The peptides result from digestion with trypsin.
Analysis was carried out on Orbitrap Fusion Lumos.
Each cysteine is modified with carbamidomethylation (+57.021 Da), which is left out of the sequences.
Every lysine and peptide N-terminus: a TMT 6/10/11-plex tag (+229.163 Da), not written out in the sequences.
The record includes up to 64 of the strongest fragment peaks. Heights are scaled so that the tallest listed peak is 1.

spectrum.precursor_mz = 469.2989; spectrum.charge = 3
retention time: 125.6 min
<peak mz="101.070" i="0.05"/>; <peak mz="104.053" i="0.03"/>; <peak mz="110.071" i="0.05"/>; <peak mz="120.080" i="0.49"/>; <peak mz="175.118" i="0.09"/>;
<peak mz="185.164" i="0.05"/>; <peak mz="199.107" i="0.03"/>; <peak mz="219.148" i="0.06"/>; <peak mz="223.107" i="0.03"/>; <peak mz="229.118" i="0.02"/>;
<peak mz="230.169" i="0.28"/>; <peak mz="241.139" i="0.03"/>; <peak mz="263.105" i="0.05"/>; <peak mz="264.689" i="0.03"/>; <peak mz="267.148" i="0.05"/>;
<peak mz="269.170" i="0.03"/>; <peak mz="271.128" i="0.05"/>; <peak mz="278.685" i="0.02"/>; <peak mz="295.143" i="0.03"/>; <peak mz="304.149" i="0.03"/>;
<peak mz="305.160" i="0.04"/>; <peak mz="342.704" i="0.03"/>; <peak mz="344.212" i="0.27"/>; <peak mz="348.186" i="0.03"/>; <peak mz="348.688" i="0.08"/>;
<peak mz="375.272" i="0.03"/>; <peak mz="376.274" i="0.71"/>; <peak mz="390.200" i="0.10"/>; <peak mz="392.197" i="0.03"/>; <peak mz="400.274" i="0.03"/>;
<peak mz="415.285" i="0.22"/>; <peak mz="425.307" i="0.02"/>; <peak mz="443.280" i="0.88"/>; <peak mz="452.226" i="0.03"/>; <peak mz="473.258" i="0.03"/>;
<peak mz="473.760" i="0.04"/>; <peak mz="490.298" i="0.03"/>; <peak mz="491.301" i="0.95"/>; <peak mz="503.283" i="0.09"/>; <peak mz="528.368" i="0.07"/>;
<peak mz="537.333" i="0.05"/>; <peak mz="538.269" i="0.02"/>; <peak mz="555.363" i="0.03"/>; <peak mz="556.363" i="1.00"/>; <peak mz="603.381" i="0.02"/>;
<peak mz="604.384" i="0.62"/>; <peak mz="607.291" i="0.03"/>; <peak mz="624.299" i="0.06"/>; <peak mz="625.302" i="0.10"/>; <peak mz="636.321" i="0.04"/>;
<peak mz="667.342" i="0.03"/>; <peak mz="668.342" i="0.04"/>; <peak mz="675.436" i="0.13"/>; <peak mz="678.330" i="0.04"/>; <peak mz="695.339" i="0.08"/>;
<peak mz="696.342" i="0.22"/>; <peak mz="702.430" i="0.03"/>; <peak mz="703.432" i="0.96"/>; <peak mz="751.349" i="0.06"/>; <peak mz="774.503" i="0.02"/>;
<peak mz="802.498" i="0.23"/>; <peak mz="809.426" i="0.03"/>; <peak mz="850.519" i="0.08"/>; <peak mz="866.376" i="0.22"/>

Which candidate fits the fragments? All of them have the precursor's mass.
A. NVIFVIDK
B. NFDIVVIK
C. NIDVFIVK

A, peptide NVIFVIDK. b and y ions that find a matching peak: 9 for A, 2 for B and 2 for C.

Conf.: 99%
Peak identities:
556.363  b3
703.432  b4
491.301  y2
443.280  b2
376.274  y1
604.384  y3
120.080  imm. F
230.169  cleaved tag
344.212  b1
802.498  b5
415.285  a2
675.436  a4
850.519  y5
528.368  a3
774.503  a5
229.118  internal ID